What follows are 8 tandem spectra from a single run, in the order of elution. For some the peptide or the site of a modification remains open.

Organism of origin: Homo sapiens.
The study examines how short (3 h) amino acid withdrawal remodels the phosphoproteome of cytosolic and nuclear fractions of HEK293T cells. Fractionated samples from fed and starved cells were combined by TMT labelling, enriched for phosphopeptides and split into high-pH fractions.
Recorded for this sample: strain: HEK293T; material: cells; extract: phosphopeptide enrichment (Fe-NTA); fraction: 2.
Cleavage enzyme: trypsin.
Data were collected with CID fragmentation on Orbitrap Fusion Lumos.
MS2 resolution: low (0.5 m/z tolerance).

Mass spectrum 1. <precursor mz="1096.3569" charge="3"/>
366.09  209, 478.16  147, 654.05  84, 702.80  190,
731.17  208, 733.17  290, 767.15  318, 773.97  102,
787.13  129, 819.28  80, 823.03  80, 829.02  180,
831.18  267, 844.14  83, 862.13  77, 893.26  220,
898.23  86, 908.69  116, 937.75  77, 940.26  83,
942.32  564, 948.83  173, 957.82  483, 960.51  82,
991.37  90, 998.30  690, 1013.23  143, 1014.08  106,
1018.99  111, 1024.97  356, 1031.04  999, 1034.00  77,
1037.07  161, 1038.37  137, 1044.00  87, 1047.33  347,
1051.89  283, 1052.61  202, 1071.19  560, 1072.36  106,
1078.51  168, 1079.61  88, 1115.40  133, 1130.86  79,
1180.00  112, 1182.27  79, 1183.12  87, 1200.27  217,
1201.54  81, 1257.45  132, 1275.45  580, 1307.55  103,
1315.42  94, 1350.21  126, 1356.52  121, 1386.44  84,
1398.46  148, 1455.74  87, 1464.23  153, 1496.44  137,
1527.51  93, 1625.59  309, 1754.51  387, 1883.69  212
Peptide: [+229.1629]-EDDS[+79.9663]EGEES[+79.9663]EEEEEGEEEGS[+79.9663]ESESR
ID confidence: moderate, 70%
Also possible: [+229.1629]-EDDS[+79.9663]EGEES[+79.9663]EEEEEGEEEGSES[+79.9663]ESR (very weak, 5%); [+229.1629]-EDDS[+79.9663]EGEES[+79.9663]EEEEEGEEEGSESES[+79.9663]R (very weak, 5%); anything else (very weak, 20%)
These differ only in where the modification sits.
Peak identities, taking the likeliest candidate: 1275.45 = y11 | 942.32 = b6 or b13++ | 1071.19 = b7 | 957.82 = b14-H3PO4++ | 1754.51 = b12 | 767.15 = y13++ | 1625.59 = b11 | 733.17 = y7-H3PO4 | 831.18 = y7 | 893.26 = b13-H3PO4++ | 1200.27 = b8 | 1883.69 = b13 | 702.80 = y12++ | 829.02 = b12-H3PO4++ | 1398.46 = b10-H3PO4 or y23-H2O++ | 478.16 = y4 | 1496.44 = b10 | 1115.40 = b17-H3PO4++ | 1350.21 = y22++ | 1356.52 = b21-H3PO4++ | 1180.00 = b18-H3PO4++ | 1072.36 = b7 iso1 | 1527.51 = b11-H3PO4 | 991.37 = y9-H3PO4 | 654.05 = y12-H3PO4++ | 1386.44 = y12-H2O | 960.51 = y8 | 823.03 = y14-H2O++ | 1182.27 = b8-H2O | 862.13 = y8-H3PO4

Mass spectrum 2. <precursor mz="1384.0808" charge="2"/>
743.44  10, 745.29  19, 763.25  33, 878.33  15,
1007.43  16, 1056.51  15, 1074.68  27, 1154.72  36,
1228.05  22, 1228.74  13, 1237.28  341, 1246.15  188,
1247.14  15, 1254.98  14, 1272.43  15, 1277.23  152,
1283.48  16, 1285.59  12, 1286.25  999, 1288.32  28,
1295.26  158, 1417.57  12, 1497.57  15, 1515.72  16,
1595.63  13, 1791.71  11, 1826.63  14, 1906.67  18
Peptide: [+229.1629]-K[+229.1629]RS[+79.9663]EDES[+79.9663]ET[+79.9663]EDEEEK[+229.1629]
ID confidence: strong, 85%
Also possible: anything else (very weak, 15%)
Modified residues: a TMT 6/10/11-plex tag on the N-terminus, a TMT 6/10/11-plex tag on K1, phosphorylation on S3, phosphorylation on S7, phosphorylation on T9 and a TMT 6/10/11-plex tag on K15
Precursor error: -2.2 ppm
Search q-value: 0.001
Species: Homo sapiens
Order not fixed by the main ion series: K1-D5, E6-T9, E12-K15
Peak identities: 1154.72 = b5 | 763.25 = y4 | 1906.67 = b11-H3PO4 | 1007.43 = y6 | 878.33 = y5 | 1056.51 = b5-H3PO4 | 1791.71 = b10-H3PO4

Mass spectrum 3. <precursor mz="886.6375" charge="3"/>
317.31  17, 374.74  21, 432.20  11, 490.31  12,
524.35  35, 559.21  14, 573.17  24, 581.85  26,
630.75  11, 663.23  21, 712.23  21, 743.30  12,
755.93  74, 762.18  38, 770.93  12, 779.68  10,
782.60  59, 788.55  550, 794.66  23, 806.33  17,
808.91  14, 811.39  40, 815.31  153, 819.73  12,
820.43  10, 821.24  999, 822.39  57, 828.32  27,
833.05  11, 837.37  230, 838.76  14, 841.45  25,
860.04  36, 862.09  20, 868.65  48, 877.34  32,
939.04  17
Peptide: [+229.1629]-EMS[+79.9663]S[+79.9663]DS[+79.9663]EYDS[+79.9663]DDDRTK[+229.1629]
ID confidence: strong, 85%
Also possible: anything else (very weak, 15%)
Modified residues: a TMT 6/10/11-plex tag on the N-terminus, phosphorylation on S3, phosphorylation on S4, phosphorylation on S6, phosphorylation on S10 and a TMT 6/10/11-plex tag on K16
Precursor error: -2.5 ppm
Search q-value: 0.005
Species: Homo sapiens
Order not fixed by the main ion series: E1-E7, Y8-D9, S10-D12, D13-K16
Peak identities: 811.39 = y11-H3PO4++ | 524.35 = y7-H3PO4++ | 581.85 = y8-H3PO4++ | 841.45 = b5-H3PO4 | 573.17 = y7++ | 374.74 = y4++ | 712.23 = y9++ | 663.23 = y9-H3PO4++

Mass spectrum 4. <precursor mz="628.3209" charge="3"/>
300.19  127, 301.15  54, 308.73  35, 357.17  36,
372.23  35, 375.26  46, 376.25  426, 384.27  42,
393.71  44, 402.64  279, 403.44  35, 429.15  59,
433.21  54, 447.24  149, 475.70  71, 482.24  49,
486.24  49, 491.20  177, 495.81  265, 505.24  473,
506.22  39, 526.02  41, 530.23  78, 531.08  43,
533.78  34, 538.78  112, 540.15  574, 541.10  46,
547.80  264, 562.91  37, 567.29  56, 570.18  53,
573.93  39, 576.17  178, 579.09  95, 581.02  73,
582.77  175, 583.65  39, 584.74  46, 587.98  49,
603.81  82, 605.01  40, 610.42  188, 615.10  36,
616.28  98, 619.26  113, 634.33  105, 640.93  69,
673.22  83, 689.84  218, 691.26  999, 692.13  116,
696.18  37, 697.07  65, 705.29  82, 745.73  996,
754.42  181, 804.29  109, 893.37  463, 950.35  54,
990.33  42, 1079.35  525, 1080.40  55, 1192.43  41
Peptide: [+229.1629]-AAGTS[+79.9663]PVGEIGEEK[+229.1629]
ID confidence: strong, 90%
Also possible: [+229.1629]-AAGT[+79.9663]SPVGEIGEEK[+229.1629] (very weak, 5%)
These differ only in where the modification sits.
Modified residues: a TMT 6/10/11-plex tag on the N-terminus, phosphorylation on S5 and a TMT 6/10/11-plex tag on K14
Precursor error: -4.3 ppm
Species: Homo sapiens
Order not fixed by the main ion series: A1-A2, S5-V7
Peak identities, taking the likeliest candidate: 691.26 = y4 | 745.73 = b13-H2O++ | 540.15 = b9++ | 1079.35 = b9 | 505.24 = y2 | 893.37 = b7 | 376.25 = y1 | 402.64 = y5++ | 495.81 = y7++ | 547.80 = b10-H3PO4++ | 689.84 = b12++ | 754.42 = b13++ | 576.17 = b11-H3PO4++ | 491.20 = b9-H3PO4++ | 447.24 = b7++ | 300.19 = b5-H3PO4++ | 692.13 = y4 iso1 | 804.29 = y5 | 634.33 = y3 | 616.28 = y3-H2O or b11-H2O++ | 673.22 = y4-H2O | 705.29 = b13-H3PO4++ | 530.23 = b4 | 475.70 = b8++ | 640.93 = b12-H3PO4++ | 429.15 = b3 | 1080.40 = b9 iso1 | 950.35 = b8 | 1192.43 = b10 | 506.22 = y2 iso1 | 372.23 = b2

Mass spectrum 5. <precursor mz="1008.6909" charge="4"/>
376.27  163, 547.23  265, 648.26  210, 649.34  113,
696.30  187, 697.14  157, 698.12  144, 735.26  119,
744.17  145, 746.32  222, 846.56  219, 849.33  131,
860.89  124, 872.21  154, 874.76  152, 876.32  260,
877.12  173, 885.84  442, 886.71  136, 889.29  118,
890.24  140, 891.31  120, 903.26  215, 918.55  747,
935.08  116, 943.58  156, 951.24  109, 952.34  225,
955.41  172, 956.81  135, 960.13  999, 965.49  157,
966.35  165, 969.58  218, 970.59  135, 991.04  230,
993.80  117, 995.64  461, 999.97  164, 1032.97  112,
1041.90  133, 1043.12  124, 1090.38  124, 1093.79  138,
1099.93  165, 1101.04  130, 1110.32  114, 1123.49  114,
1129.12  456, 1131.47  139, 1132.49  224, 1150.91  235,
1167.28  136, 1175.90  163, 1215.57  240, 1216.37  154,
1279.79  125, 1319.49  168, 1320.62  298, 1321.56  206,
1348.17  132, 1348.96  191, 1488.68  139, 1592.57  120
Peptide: [+229.1629]-GGT[+79.9663]MTDLDEQEDESMETTGK[+229.1629]DEDENSTGNK[+229.1629] as its M+1 isotope
ID confidence: weak, 40%
Also possible: [+229.1629]-GGTMT[+79.9663]DLDEQEDESMETTGK[+229.1629]DEDENSTGNK[+229.1629] as its M+1 isotope (very weak, 35%); anything else (very weak, 25%)
These differ only in where the modification sits.
Peak identities, taking the likeliest candidate: 1320.62 = y10-NH3 | 547.23 = y3 or y8++ | 1215.57 = y18++ | 1150.91 = y17++ | 648.26 = y4 | 1321.56 = y10-NH3 iso1 | 376.27 = y1 | 872.21 = b6 | 1131.47 = b9-H3PO4 or b18-H2O++ | 1041.90 = y15++ | 849.33 = y6 or y19+++ | 1090.38 = b17++ | 735.26 = y5 | 935.08 = y21+++ | 649.34 = y4 iso1

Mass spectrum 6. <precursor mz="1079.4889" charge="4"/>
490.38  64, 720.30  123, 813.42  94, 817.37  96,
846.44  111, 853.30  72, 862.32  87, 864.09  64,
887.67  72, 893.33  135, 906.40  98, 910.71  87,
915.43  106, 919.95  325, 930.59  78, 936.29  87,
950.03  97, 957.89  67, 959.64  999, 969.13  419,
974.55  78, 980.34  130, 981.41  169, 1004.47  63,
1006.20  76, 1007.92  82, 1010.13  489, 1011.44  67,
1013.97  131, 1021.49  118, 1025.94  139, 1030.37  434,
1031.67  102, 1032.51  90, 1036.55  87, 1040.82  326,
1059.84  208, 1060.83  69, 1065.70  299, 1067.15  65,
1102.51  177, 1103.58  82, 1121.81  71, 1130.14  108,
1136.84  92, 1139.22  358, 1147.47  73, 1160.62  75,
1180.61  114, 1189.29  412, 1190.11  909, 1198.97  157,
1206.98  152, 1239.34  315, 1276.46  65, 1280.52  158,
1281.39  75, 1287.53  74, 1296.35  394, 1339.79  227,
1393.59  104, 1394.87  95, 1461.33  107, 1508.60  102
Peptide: [+229.1629]-QIS[+79.9663]YNYSDLDQSNVTEETPEGEEHHPVADTENK[+229.1629] as its M+1 isotope
ID confidence: moderate, 80%
Also possible: [+229.1629]-QISY[+79.9663]NYSDLDQSNVTEETPEGEEHHPVADTENK[+229.1629] as its M+1 isotope (very weak, 10%); [+229.1629]-QISYNYS[+79.9663]DLDQSNVTEETPEGEEHHPVADTENK[+229.1629] as its M+1 isotope (very weak, 5%)
These differ only in where the modification sits.
Species: Homo sapiens
Peak identities, taking the likeliest candidate: 959.64 = y15++ | 1010.13 = y16++ | 1189.29 = y19++ | 1296.35 = y21++ | 1139.22 = y18++ | 1239.34 = y20++ or y9 | 1339.79 = y22++ | 1102.51 = y8 | 1280.52 = b8 | 980.34 = b6-H3PO4 | 720.30 = y4 | 1180.61 = y19-H2O++ | 846.44 = y13++ | 1130.14 = y18-H2O++ | 1461.33 = y24++ | 915.43 = b5 | 1393.59 = b9 | 1508.60 = b10 | 906.40 = y6 | 817.37 = b5-H3PO4 or y5-H2O | 1136.84 = b27+++ | 936.29 = y23+++ | 1103.58 = y8 iso1 | 974.55 = y24+++ | 1160.62 = b28+++ | 1281.39 = b8 iso1 | 1147.47 = b7-H2O | 490.38 = y2

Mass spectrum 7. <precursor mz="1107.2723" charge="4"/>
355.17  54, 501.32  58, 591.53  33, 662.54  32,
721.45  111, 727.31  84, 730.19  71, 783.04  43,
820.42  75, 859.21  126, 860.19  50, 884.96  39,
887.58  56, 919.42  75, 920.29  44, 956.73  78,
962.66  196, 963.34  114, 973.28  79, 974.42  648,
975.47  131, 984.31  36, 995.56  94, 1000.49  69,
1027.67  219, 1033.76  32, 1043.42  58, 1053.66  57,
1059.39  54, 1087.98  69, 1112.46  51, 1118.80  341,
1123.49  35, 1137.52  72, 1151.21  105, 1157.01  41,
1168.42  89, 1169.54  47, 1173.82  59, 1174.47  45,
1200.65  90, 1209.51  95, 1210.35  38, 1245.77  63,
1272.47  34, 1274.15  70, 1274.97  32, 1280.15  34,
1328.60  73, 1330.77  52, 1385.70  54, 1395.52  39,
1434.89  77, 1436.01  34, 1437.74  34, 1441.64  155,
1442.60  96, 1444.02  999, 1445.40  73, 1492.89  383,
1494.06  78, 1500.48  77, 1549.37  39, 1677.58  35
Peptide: [+229.1629]-EAATQEDPEQLPELEAHGVSES[+79.9663]EGEERPVAEEEILLR as its M+1 isotope
ID confidence: strong, 85%
Also possible: [+229.1629]-EAATQEDPEQLPELEAHGVS[+79.9663]ESEGEERPVAEEEILLR as its M+1 isotope (very weak, 10%)
These differ only in where the modification sits.
Modified residues: a TMT 6/10/11-plex tag on the N-terminus and phosphorylation on S22
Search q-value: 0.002
Species: Homo sapiens
Order not fixed by the main ion series: E1-A3, T4-Q5, P8-E9, E13-G18, S20-E21, G24-E25, E26-R27, P28-R37
Peak identities, taking the likeliest candidate: 1444.02 = y25++ | 974.42 = b7 | 1492.89 = y26++ | 1027.67 = y18-H3PO4++ | 1441.64 = b11 | 975.47 = b7 iso1 | 859.21 = b6 | 963.34 = y25+++ | 721.45 = b11++ | 1151.21 = y30+++ | 1442.60 = b11 iso1 | 1209.51 = y22-H3PO4++ | 995.56 = y26+++ | 1200.65 = b9 | 1168.42 = y10 | 727.31 = y12++ | 1500.48 = y27-H3PO4++ | 919.42 = y16-H3PO4++ | 820.42 = y14++ | 1328.60 = b10 | 1137.52 = b19++ | 730.19 = b5 | 1274.15 = y23-H3PO4++ | 1087.98 = b18++ | 1245.77 = b21++ | 501.32 = b3 | 1330.77 = y24-H3PO4++ | 860.19 = b6 iso1 | 1169.54 = y10 iso1 | 884.96 = y15++ | 1549.37 = y27++ | 1437.74 = b25-H3PO4++ | 1280.15 = b22-H3PO4++

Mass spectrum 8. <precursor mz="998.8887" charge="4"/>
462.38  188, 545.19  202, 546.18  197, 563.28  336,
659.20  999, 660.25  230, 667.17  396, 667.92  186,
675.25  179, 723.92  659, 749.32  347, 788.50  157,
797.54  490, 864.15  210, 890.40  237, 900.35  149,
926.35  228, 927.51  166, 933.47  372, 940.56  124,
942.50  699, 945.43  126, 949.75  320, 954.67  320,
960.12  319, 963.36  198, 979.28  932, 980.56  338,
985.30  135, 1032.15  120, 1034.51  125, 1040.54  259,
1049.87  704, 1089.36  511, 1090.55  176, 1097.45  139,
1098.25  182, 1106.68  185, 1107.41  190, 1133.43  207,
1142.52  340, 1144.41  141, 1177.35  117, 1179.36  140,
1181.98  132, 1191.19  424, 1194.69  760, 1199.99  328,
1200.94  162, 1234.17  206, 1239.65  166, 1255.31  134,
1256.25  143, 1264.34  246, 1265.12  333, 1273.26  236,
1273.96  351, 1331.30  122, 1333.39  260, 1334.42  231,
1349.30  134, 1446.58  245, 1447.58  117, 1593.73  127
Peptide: [+229.1629]-ENGEPDAFDELFDADGDGES[+79.9663]YTEEADDGETGETR as its M+1 isotope
ID confidence: weak, 50%
Also possible: [+229.1629]-ENGEPDAFDELFDADGDGESYT[+79.9663]EEADDGETGETR as its M+1 isotope (very weak, 20%); [+229.1629]-ENGEPDAFDELFDADGDGESY[+79.9663]TEEADDGETGETR as its M+1 isotope (very weak, 20%); anything else (very weak, 10%)
These differ only in where the modification sits.
Species: Homo sapiens
Peak identities, taking the likeliest candidate: 659.20 = b4 | 979.28 = y9 | 1049.87 = y19++ | 942.50 = b7 | 1089.36 = b8 | 749.32 = y7 | 1142.52 = y21++ | 563.28 = y5 | 1199.99 = y22++ | 1333.39 = b10 | 1446.58 = b11 | 1273.26 = y23++ | 1334.42 = b10 iso1 | 660.25 = b4 iso1 | 864.15 = y8 | 1133.43 = y21-H2O++ | 545.19 = y5-H2O or b8++ | 963.36 = y17++ | 462.38 = y4 | 1106.68 = y20++ | 675.25 = y6-NH3 | 1090.55 = b8 iso1 | 1179.36 = y11 | 1593.73 = b12 | 1447.58 = b11 iso1